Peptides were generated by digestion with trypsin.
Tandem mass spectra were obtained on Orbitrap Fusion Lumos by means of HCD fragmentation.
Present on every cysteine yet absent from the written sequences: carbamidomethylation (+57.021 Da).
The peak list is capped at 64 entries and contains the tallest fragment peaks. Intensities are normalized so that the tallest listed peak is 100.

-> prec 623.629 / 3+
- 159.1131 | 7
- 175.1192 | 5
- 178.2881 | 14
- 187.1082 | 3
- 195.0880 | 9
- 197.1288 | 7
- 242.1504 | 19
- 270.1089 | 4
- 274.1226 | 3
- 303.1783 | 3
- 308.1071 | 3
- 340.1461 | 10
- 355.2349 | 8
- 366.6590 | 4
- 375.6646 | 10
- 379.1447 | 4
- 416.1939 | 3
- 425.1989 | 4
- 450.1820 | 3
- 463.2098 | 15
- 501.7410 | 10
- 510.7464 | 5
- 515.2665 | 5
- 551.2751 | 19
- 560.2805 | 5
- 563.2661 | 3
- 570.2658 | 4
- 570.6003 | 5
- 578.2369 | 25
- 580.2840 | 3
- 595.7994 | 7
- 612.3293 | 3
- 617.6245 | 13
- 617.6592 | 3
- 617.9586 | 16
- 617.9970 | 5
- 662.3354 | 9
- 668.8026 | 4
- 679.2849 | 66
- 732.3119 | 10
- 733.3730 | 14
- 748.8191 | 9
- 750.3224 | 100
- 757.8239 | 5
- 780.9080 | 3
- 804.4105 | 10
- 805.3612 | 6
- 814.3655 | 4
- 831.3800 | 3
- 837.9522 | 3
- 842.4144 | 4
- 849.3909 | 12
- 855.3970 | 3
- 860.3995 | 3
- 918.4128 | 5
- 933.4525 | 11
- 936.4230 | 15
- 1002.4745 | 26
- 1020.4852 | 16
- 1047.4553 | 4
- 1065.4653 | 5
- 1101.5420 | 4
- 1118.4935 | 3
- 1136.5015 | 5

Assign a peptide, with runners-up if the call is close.
AAVLCFAAESVATDCQR
Match confidence: 99%
Lower-ranked matches: n/a

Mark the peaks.
int(SV-CO) = 159.1131, y1 = 175.1192, int(SV) = 187.1082, b3 = 242.1504, int(LC) = 274.1226, y2 = 303.1783, int(CF) = 308.1071, y5²⁺ = 340.1461, b4 = 355.2349, y6-H2O²⁺ = 366.6590, y6²⁺ = 375.6646, int(CFA) = 379.1447, y7-H2O²⁺ = 416.1939, y7²⁺ = 425.1989, int(CFAA) = 450.1820, y3 = 463.2098, b5 = 515.2665, y4 = 578.2369, precursor-H2O³⁺ = 617.6245, precursor-H2O³⁺ isotope = 617.9586, b6 = 662.3354, y12-H2O²⁺ = 668.8026, y5 = 679.2849, y6-H2O = 732.3119, b7 = 733.3730, y13-H2O²⁺ = 748.8191, y6 = 750.3224, y13²⁺ = 757.8239, b8 = 804.4105, y14-H2O²⁺ = 805.3612, y14²⁺ = 814.3655, y7-H2O = 831.3800, y7 = 849.3909, y8-H2O = 918.4128, b9 = 933.4525, y8 = 936.4230, b10-H2O = 1002.4745, b10 = 1020.4852, y9-H2O = 1047.4553, y9 = 1065.4653, b11-H2O = 1101.5420, y10-H2O = 1118.4935, y10 = 1136.5015